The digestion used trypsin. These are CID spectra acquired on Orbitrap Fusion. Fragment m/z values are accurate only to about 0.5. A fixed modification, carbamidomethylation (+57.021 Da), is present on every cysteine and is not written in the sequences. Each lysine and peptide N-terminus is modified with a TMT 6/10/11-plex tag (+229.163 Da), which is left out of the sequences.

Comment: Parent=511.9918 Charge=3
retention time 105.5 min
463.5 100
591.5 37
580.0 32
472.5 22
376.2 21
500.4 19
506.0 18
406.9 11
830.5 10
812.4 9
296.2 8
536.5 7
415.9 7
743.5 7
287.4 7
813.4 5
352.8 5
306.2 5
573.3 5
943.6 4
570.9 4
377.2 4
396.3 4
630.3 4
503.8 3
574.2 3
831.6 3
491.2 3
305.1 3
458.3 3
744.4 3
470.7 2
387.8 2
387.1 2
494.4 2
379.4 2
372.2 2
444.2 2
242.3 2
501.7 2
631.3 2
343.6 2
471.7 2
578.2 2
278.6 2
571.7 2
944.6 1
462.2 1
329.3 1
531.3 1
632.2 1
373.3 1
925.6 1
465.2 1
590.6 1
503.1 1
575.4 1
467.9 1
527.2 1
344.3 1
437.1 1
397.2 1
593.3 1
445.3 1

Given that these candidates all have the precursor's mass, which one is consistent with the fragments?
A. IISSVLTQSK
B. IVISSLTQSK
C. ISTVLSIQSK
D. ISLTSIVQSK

The answer is C.

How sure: 0.99
Fragment assignments: y3(2+) = 296.2, y4(2+) = 352.8, b5(2+) = 372.2, y1 = 376.2, y1 isotope = 377.2, y5(2+) = 396.3, b6-18(2+) = 406.9, b6(2+) = 415.9, b7-18(2+) or y2 = 463.5, b7(2+) = 472.5, precursor-18(3+) = 506.0, b8(2+) = 536.5, b9-18(2+) = 570.9, y3-18 = 573.3, b9(2+) = 580.0, y3 = 591.5, b4 = 630.3, b4 isotope = 631.3, b5 = 743.5, b5 isotope = 744.4, b6-18 = 812.4, b6-18 isotope = 813.4, b6 = 830.5, b6 isotope = 831.6, b7 = 943.6, b7 isotope = 944.6